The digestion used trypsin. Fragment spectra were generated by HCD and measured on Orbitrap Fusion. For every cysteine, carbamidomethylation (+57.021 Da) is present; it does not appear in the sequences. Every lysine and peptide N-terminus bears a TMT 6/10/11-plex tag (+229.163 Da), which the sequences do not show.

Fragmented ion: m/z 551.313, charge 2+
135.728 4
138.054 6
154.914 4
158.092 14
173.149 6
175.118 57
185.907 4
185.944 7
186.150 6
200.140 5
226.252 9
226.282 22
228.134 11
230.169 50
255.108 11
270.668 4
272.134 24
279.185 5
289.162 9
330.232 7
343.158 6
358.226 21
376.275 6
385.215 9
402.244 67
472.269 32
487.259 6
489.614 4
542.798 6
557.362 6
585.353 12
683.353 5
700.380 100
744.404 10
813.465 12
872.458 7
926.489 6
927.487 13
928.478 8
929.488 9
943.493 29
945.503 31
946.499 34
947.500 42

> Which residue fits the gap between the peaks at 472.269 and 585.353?
Observed 113.084, residue mass 113.084, matched to leucine or isoleucine (L/I).

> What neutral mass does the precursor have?
Using (m/z − 1.00728) × 2, the mass is 1100.611 Da.

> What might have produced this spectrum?
QNIDINR
Conf.: almost certain

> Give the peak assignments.
700.380 -> b4, 402.244 -> y3, 175.118 -> y1, 230.169 -> tag ion, 472.269 -> b2, 272.134 -> y2-NH3, 358.226 -> b1, 158.092 -> y1-NH3, 585.353 -> b3, 813.465 -> b5, 228.134 -> NI internal, 744.404 -> y6, 385.215 -> y3-NH3, 289.162 -> y2, 330.232 -> a1, 542.798 -> parent-NH3^2+, 343.158 -> NID internal, 557.362 -> a3, 200.140 -> NI-CO internal, 683.353 -> b4-NH3